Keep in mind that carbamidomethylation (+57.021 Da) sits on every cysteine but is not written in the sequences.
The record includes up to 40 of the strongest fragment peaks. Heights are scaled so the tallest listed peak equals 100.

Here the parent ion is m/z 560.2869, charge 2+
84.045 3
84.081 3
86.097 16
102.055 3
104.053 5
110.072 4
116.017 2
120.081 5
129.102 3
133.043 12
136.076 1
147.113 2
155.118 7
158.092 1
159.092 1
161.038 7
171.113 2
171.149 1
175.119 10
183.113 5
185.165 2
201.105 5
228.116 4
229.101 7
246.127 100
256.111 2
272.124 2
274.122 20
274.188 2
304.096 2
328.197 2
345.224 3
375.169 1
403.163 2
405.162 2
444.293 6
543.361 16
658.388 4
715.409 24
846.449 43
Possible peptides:
  CIMGDVVAVR - 99%
PTMs: only the fixed ones
Elemental formula: C46H82N14O14S2
Monoisotopic mass: 1118.5576 Da
Precursor mass error: +1.4 ppm
Matched intensity: 80%
Bond coverage: 8 of 9
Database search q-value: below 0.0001
Species: Dicentrarchus labrax
Order not shown by the fragments: C1-I2
Peak annotations: imm L/I 86.097 | imm M 104.053 | a1 133.043 | y1-NH3 158.092 | internal-VA 171.113 | y1 175.119 | a2 246.127 | b2-H2O 256.111 | internal-GDV 272.124 | b2 274.122 | y2 274.188 | internal-MGD 304.096 | y3-NH3 328.197 | y3 345.224 | internal-MGDV 403.163 | b3 405.162 | y4 444.293 | y5 543.361 | y6 658.388 | y7 715.409 | y8 846.449

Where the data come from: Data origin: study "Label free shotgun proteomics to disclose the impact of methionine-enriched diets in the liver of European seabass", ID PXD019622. The sample originates from Dicentrarchus labrax. Sample details: material: liver; time: 85 days of feeding. Cleavage enzyme: trypsin. The measurements were made on Q Exactive.